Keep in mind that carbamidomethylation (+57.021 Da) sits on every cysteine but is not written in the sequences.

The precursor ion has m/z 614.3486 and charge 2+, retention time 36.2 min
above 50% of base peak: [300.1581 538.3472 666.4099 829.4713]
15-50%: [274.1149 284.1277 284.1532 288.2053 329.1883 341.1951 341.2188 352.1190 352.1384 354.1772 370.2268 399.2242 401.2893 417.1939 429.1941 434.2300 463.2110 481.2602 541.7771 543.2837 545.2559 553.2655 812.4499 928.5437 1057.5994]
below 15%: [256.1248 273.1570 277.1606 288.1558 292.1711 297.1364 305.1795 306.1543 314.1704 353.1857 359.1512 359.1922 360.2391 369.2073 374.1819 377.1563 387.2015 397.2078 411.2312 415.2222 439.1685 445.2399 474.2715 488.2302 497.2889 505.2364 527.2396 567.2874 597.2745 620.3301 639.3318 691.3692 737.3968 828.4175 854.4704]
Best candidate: GIEVYQHLIR (0.99)
Formula: C56H90N16O15
Monoisotopic mass: 1226.6772 Da
Precursor mass error: +4.5 ppm
Bonds covered: 7 of 9
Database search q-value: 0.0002
Measured neutral mass: 1226.683 Da
Fragment annotation:
- y2, 288.2053
- b3, 300.1581
- b4, 399.2242
- y3, 401.2893
- internal-YQH, 429.1941
- y4, 538.3472
- y5, 666.4099
- y6-NH3, 812.4499
- y6, 829.4713
- y7, 928.5437
- y8, 1057.5994

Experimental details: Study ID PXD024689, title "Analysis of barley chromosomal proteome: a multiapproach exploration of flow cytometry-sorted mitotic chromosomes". Organism of origin: Hordeum vulgare. The sample: strain: Morex. Enzyme: trypsin. MS/MS acquired on maXis.